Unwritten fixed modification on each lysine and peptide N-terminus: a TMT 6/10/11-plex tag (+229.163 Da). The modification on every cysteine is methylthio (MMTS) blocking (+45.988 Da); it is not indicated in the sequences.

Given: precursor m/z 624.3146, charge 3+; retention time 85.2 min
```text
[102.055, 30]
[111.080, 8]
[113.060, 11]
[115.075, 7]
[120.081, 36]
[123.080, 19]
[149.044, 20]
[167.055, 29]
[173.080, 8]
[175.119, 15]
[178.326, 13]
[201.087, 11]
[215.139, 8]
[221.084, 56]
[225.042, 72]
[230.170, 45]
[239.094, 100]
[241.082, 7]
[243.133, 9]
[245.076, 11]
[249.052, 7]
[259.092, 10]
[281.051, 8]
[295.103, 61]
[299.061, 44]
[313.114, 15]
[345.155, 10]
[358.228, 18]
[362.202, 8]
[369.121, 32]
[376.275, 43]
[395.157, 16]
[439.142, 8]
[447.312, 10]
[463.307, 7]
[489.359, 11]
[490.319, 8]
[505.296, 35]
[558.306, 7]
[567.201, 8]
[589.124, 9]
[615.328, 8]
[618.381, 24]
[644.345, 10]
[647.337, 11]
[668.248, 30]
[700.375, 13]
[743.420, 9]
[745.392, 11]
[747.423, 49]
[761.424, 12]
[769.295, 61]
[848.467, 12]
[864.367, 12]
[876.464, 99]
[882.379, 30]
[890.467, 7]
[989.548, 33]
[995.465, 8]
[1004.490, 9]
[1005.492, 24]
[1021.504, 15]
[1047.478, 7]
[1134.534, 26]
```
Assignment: QFLEELLTTQCDR (confidence 0.99)
Chemical formula: C77[13C]4H132N19[15N]O26S2 | Monoisotopic mass: 1869.9168 Da | Share of listed intensity explained: 39% | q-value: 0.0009 | Observed mass: 1869.922 Da
Assignments:
ion	m/z
b5	876.46
y6	769.30
b4	747.42
intact tag	230.17
F immonium	120.08
b2	505.30
b6	989.55
y7	882.38
E immonium	102.06
y5	668.25
b3	618.38
b1	358.23
y1	175.12
y7-H2O	864.37
a5	848.47
y3	439.14
y4	567.20
y8	995.47

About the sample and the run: organism=Mus musculus. Experimental condition: strain: C57BL/6J; material: quadriceps muscle; extract: TiO2 phosphopeptide enrichment (acetyl-lysine flow-through); sex: female; mixed groups: young, aged, aged + Corylin, pooled reference. The peptides result from digestion with trypsin. For these measurements the instrument was Orbitrap Fusion Lumos.